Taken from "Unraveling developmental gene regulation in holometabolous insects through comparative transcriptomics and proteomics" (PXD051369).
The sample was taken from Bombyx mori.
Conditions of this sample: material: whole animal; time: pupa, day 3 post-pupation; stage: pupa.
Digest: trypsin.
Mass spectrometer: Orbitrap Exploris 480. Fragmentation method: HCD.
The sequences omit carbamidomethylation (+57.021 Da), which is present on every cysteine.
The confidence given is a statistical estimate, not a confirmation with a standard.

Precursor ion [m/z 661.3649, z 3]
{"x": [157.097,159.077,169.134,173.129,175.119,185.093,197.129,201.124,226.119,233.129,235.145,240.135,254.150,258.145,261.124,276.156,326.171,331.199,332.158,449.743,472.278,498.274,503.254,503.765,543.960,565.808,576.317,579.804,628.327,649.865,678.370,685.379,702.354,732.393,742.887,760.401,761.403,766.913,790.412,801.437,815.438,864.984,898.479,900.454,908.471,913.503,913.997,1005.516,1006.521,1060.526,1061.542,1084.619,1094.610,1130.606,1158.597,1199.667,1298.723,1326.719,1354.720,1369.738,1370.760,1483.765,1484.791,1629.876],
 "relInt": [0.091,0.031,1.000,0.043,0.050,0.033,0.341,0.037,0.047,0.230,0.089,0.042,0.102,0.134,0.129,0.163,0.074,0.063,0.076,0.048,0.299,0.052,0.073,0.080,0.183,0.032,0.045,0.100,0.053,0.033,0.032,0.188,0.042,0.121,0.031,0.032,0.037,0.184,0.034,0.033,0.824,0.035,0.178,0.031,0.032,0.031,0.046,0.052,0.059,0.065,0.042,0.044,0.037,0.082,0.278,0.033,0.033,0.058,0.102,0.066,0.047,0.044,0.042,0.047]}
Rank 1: GVPVPYAVDRPVPYPVEK 0.99
Modified residues: none; Chemical formula: C94H144N22O25; Error: +2.8 ppm; Backbone bonds with an ion: 11 of 17; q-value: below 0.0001; Order taken from the database: G1-V2, V8-D9, R10-P11, P13-Y14, P15-V16, E17-K18
Peak labels:
157.097: b(2)
254.150: b(3)
258.145: y(2)-H2O
276.156: y(2)
326.171: internal PVE
472.278: y(4)
576.317: b(11)++
649.865: y(11)++
685.379: y(12)++
732.393: y(6)
766.913: y(13)++
815.438: y(14)++
864.984: y(15)++
898.479: b(9)
913.503: y(16)++
913.997: y(16)++ iso1
1084.619: y(9)
1298.723: y(11)
1369.738: y(12)
1629.876: y(14)